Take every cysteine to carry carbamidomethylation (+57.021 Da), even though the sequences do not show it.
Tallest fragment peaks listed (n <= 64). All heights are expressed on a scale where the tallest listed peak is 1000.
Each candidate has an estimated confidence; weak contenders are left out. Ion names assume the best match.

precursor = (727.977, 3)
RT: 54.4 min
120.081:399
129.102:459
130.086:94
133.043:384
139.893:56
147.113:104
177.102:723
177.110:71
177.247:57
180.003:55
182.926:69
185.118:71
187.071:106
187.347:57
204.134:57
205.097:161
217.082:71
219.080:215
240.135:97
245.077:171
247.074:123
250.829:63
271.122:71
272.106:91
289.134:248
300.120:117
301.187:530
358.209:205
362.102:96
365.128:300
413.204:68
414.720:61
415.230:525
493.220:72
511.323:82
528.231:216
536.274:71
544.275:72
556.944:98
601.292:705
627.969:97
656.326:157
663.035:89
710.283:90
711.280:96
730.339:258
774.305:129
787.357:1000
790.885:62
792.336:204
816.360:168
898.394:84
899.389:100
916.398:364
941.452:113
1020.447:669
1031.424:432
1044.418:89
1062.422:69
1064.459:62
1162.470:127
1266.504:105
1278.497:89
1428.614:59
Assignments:
147.113,y1
204.134,y2
301.187,y3
358.209,y4
415.230,y5
544.275,y6
601.292,y7
730.339,y8
787.357,y9
916.398,y10
1031.424,y11
1162.470,y12
205.097,b2
365.128,b3
493.220,b4
792.336,b7
1020.447,b9
1266.504,b11
129.102,y1-18
130.086,y1-17
898.394,y10-18
177.102,a2
187.071,int. EG
217.082,int. DE-28
219.080,int. DM-28
245.077,int. DE
247.074,int. DM
289.134,int. CK
300.120,int. PSD
362.102,int. DMD
413.204,int. PSDL
528.231,int. PSDLD
120.081,imm F
133.043,imm C(cam)
Candidate peptides: {"GFCKPSDLDMDEGEGEGGPGK": "firm"}
Calculated monoisotopic mass: 2180.8990 Da
Share of listed intensity explained: 79%
Bond coverage: 16 of 20
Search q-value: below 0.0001
Protein match: Midasin (LOC113494871, A0A7E5VLK3)
Protein's organism: Trichoplusia ni
Residues whose order the peaks leave open: G1-F2, P5-D7, L8-D9

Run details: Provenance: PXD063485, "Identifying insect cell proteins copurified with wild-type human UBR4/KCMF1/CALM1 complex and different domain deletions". This sample is of Trichoplusia ni origin. The sample: strain: High Five cells; material: purified recombinant human UBR4/KCMF1/CALM1 complex with copurified insect proteins; extract: HisTrap affinity and size-exclusion purification. Digest: trypsin. Instrument: Orbitrap Exploris 480 (fragmentation by HCD).